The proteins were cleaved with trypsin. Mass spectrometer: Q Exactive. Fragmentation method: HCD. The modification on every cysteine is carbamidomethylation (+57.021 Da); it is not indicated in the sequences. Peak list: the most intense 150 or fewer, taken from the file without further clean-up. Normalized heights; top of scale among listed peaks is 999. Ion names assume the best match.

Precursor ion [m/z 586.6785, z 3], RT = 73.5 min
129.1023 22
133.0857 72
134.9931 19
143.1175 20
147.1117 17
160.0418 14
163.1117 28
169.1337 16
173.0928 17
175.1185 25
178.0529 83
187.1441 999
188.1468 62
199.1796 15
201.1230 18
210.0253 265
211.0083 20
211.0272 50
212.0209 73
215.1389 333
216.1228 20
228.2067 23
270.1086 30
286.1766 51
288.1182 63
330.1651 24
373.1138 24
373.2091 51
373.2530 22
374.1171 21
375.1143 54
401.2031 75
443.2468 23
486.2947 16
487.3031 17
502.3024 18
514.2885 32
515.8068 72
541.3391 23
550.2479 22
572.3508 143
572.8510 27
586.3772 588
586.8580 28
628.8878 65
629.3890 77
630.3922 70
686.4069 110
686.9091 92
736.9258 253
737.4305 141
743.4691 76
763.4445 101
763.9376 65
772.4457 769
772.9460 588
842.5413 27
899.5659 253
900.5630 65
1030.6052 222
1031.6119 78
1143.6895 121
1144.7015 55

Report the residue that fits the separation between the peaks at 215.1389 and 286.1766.
They sit 71.0377 apart, and that matches alanine (A) (residue mass 71.0371).

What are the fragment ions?
y1 = 175.1185; y3 = 373.2530; y4 = 502.3024; y6 = 743.4691; y7 = 842.5413; y8 = 899.5659; y9 = 1030.6052; y9++ = 515.8068; y10 = 1143.6895; y10++ = 572.3508; y11++ = 628.8878; y12++ = 686.4069; y13++ = 736.9258; y14++ = 772.4457; b2 = 215.1389; b3 = 286.1766; y14-H2O++ = 763.4445; a2 = 187.1441; int. AT = 173.0928; int. ATD-H2O = 270.1086; int. ATD = 288.1182; int. TDI = 330.1651; int. LATD = 401.2031; int. TDIL = 443.2468; a2 isotope = 188.1468; y10++ isotope = 572.8510; y11++ isotope = 629.3890; y12++ isotope = 686.9091; y13++ isotope = 737.4305; y14++ isotope = 772.9460; y8 isotope = 900.5630; y9 isotope = 1031.6119; y10 isotope = 1144.7015

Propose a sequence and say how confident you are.
TLATDILMGVLKEVVR (0.99)

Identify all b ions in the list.
b2 and b3.